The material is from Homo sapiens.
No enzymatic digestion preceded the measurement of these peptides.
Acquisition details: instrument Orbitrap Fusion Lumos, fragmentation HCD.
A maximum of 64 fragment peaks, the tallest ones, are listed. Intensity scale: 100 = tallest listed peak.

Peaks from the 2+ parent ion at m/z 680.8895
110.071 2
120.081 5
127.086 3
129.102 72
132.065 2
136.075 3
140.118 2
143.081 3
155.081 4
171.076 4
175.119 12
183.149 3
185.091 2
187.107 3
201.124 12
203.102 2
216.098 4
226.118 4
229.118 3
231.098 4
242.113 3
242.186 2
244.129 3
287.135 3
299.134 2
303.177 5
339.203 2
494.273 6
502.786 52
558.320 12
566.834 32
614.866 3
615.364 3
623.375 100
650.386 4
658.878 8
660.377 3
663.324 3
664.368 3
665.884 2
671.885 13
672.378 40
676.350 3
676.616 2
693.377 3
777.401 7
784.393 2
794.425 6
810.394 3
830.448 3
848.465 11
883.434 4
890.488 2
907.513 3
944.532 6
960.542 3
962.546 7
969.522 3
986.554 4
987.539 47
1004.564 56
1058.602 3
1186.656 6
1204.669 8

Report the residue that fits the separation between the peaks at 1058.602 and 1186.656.
The two peaks differ by 128.054; this matches glutamine (Q), residue mass 128.059.

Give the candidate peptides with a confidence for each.
1) DIKPLTSFRQR, probability 0.99

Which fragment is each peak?
120.081 (Imm-F); 175.119 (y1); 201.124 (a2); 229.118 (b2); 242.186 (internal-IK); 303.177 (y2); 339.203 (b3-H2O); 494.273 (y8-NH3^2); 502.786 (y8^2); 558.320 (y9-NH3^2); 566.834 (y9^2); 614.866 (y10-NH3^2); 615.364 (y10-NH3^2 isotope); 623.375 (y10^2); 650.386 (b6-H2O); 671.885 (p-H2O^2); 672.378 (p-NH3^2); 676.350 (y5-NH3); 693.377 (y5); 777.401 (y6-NH3); 794.425 (y6); 890.488 (y7-NH3); 907.513 (y7); 986.554 (y8-H2O); 987.539 (y8-NH3); 1004.564 (y8); 1058.602 (b9); 1186.656 (b10)

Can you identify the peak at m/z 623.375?
m/z 623.375 corresponds to y10^2, i.e. the last 10 residues (IKPLTSFRQR), charge 2+.

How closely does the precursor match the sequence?
+1.6 ppm, based on a calculated m/z of 680.8884.